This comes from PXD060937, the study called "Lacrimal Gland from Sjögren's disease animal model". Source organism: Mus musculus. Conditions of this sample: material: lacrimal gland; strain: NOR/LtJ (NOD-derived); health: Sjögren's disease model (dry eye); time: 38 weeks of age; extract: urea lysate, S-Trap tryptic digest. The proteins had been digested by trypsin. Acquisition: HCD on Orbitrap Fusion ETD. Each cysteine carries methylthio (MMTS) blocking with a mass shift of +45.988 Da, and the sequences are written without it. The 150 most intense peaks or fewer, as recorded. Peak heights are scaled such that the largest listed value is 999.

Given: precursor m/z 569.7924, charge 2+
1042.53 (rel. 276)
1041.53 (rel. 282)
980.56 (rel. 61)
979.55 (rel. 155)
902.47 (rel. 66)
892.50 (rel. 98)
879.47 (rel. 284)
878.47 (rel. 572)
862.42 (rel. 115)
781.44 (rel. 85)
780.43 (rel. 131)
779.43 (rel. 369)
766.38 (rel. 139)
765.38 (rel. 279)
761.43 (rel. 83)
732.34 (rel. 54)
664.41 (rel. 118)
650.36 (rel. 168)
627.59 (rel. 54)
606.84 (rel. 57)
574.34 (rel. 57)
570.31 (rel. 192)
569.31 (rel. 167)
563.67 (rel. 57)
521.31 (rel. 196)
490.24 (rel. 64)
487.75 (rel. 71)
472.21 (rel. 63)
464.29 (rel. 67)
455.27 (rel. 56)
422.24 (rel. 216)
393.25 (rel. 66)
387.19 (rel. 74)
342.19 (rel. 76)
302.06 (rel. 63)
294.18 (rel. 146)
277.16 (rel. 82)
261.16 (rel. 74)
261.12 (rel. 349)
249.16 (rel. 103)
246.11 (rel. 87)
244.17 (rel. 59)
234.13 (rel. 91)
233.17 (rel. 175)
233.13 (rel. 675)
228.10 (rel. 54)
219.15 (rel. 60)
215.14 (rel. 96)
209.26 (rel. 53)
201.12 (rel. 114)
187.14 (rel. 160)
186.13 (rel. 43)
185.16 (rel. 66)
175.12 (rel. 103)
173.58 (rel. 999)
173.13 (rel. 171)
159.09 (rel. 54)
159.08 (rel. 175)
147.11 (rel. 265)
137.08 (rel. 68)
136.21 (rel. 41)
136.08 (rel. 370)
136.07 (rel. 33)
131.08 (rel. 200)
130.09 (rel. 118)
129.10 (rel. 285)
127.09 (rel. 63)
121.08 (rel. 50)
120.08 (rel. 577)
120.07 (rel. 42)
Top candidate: PYIDEVGAFK
Assignment confidence: confident, 99%
Intensity explained: 50%
Bond coverage: 8 of 9
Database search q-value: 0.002
Species: Mus musculus
Specificity: one end was not made by the enzyme
Fragment ions:
147.11,y1
294.18,y2
422.24,y4
521.31,y5
261.16,y5 2+
650.36,y6
765.38,y7
878.47,y8
1041.53,y9
261.12,b2
129.10,y1-H2O
130.09,y1-NH3
277.16,y2-NH3
233.13,a2
120.08,Imm-F
136.08,Imm-Y
121.08,Imm-F iso1
137.08,Imm-Y iso1
234.13,a2 iso1
766.38,y7 iso1
879.47,y8 iso1
1042.53,y9 iso1